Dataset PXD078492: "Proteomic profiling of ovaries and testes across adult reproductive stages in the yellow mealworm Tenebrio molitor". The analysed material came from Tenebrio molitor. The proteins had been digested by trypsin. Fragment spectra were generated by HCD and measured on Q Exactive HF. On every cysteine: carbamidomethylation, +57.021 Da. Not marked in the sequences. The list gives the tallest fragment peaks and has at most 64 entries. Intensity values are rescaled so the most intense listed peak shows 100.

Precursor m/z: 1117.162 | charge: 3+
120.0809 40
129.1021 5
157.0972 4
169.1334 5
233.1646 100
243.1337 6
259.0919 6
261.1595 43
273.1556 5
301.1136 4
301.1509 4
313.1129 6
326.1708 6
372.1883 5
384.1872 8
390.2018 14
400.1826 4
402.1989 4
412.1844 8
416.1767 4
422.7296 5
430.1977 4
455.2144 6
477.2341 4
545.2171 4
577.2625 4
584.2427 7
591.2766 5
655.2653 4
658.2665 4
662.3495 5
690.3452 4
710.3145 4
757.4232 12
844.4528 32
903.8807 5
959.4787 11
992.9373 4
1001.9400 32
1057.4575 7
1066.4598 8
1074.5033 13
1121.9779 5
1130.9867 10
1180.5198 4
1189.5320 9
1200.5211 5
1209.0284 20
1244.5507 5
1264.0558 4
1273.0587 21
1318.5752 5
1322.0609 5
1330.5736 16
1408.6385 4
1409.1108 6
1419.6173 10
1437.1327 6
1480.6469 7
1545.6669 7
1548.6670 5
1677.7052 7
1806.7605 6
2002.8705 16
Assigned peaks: y6 at 757.4232, y7 at 844.4528, y7++ at 422.7296, y8 at 959.4787, y9 at 1074.5033, y10 at 1189.5320, y11 at 1318.5752, y12 at 1419.6173, y12++ at 710.3145, y13 at 1548.6670, y14 at 1677.7052, y15 at 1806.7605, y15++ at 903.8807, y17 at 2002.8705, y17++ at 1001.9400, y18++ at 1066.4598, y19++ at 1130.9867, y20++ at 1180.5198, y21++ at 1209.0284, y22++ at 1244.5507, y23++ at 1273.0587, y24++ at 1330.5736, y27++ at 1437.1327, y28++ at 1480.6469, b2 at 261.1595, b3 at 390.2018, b4 at 477.2341, b6 at 591.2766, b7 at 690.3452, y2-H2O at 243.1337, y17-H2O++ at 992.9373, y18-H2O++ at 1057.4575, y19-H2O++ at 1121.9779, y21-NH3++ at 1200.5211, y23-H2O++ at 1264.0558, y24-NH3++ at 1322.0609, b3-H2O at 372.1883, a2 at 233.1646, a7 at 662.3495, int GV-CO at 129.1021, int GV at 157.0972, int EE at 259.0919, int DGAG at 301.1136, int SGGV at 301.1509, int EPV at 326.1708, int VEEP at 455.2144, Imm-F at 120.0809
Call: FIESGGVDGAGVEEPVEEETEDDDSPRKDEL (prob. 99%)
Chemical formula: C139H213N35O61
Theoretical neutral mass: 3348.4641 Da
Share of listed intensity explained: 86%
Bonds covered: 22 of 30
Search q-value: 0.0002
From protein: Protein disulfide-isomerase (GEV33_011482, A0A8J6HC11)
Residues: 468-498
Order not fixed by the main ion series: F1-I2, P15-V16, P26-L31